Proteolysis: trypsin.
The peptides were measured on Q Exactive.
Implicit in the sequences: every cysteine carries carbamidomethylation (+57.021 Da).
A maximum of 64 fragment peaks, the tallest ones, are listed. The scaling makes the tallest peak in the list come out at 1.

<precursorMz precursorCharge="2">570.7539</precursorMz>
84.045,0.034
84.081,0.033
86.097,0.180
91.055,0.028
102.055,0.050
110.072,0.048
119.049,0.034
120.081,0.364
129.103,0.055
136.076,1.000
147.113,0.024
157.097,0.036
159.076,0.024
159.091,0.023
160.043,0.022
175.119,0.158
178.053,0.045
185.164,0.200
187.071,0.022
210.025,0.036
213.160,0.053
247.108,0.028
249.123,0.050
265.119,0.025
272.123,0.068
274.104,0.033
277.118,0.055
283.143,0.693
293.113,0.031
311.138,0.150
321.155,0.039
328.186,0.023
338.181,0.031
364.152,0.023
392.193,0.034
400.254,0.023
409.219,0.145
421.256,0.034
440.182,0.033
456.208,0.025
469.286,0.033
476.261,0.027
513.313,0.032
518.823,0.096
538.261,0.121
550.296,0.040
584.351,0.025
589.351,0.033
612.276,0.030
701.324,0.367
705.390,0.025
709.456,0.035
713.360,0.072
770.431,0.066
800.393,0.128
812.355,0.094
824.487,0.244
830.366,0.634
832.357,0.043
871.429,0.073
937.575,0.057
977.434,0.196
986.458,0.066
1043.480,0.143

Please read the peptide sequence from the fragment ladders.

Precursor m/z = 570.7539, charge = 2+, neutral mass = 1139.493 Da.

y series, C-terminal residue first, counted from water plus a proton (19.018):
y1 175.119: +156.101 = R
y2 338.181: +163.062 = Y
y3 409.219: +71.038 = A
y4 538.261: +129.042 = E
y5 701.324: +163.063 = Y
y6 830.366: +129.042 = E
y7 977.434: +147.068 = F
Beyond the last y ion, up to the whole peptide (MH+): 163.07 = Y

The b ions, taken from the N-terminus, build up from a proton (1.007):
b2 311.138: +310.131 = maybe F + Y; order not shown
b3 440.182: +129.044 = E

Spectrum assigned to YFEYEAYR (calc. 1139.492 Da).

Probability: 99%
Peaks accounted for: 136.076 -> Y immonium; 283.143 -> a2; 830.366 -> y6; 701.324 -> y5; 120.081 -> F immonium; 977.434 -> y7; 175.119 -> y1; 311.138 -> b2; 409.219 -> y3; 538.261 -> y4; 812.355 -> y6-H2O; 277.118 -> internal FE; 249.123 -> internal FE-CO; 102.055 -> E immonium; 321.155 -> y2-NH3; 392.193 -> y3-NH3; 84.045 -> E-H2O immonium; 440.182 -> b3; 293.113 -> internal EY; 338.181 -> y2; 265.119 -> internal EY-CO; 364.152 -> internal YEA